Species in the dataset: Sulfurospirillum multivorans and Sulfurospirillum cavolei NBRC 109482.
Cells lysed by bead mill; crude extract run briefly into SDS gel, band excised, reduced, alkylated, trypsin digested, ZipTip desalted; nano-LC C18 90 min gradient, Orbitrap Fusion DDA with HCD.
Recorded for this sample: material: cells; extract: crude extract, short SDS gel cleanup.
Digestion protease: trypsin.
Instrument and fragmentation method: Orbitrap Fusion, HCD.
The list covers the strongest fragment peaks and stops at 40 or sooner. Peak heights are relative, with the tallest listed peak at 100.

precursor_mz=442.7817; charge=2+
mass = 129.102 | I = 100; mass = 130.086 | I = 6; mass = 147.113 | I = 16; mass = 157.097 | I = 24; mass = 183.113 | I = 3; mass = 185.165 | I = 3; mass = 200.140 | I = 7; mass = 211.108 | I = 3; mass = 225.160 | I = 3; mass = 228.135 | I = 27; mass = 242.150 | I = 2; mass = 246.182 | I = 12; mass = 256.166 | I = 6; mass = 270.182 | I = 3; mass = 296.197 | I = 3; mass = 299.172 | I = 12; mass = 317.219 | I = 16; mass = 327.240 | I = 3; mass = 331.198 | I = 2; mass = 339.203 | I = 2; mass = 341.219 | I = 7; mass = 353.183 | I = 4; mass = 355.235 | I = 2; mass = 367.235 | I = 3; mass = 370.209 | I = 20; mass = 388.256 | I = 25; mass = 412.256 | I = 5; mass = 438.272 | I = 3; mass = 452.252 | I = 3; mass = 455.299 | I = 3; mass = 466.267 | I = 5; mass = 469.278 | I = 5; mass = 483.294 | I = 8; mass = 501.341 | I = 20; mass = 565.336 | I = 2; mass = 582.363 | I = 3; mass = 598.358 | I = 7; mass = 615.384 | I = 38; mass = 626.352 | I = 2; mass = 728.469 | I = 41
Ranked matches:
  GVLNIAAVK (confidence 0.99)
Precursor error: -0.3 ppm; Bond coverage: 7 of 8; Neutral mass: 883.549 Da; Order not shown by the fragments: G1-V2
Fragment annotation: {"147.113": "y1", "246.182": "y2", "317.219": "y3", "388.256": "y4", "501.341": "y5", "615.384": "y6", "728.469": "y7", "157.097": "b2", "270.182": "b3", "130.086": "y1-NH3", "598.358": "y6-NH3", "129.102": "a2", "200.140": "internal LN-CO", "228.135": "internal LN", "242.150": "internal AAV", "256.166": "internal IAA", "299.172": "internal NIA", "341.219": "internal LNI", "355.235": "internal IAAV", "370.209": "internal NIAA", "412.256": "internal LNIA"}